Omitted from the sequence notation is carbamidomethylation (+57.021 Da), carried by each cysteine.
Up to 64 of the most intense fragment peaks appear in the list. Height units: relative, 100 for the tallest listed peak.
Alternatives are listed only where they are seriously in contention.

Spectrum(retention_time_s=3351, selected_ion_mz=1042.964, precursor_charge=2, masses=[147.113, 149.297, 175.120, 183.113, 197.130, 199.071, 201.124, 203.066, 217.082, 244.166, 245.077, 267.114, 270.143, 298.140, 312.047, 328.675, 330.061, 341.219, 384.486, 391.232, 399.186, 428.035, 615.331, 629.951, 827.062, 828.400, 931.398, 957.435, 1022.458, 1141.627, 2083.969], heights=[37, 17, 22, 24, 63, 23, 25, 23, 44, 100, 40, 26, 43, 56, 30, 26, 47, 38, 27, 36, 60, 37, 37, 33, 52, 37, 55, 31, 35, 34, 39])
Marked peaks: y1 at 147.113, y2 at 244.166, y3 at 391.232, y5 at 615.331, y8 at 1022.458, b2 at 203.066, b3-H2O at 298.140
Putative peptide: DSISEFANQAYEDHSFPK
Conf.: strong
Monoisotopic mass: 2083.9123 Da; Share of listed intensity explained: 27%; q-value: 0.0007; Neutral mass: 2083.913 Da

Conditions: The sample: organism: Bacillus sp. Proteins were subjected to digestion with trypsin.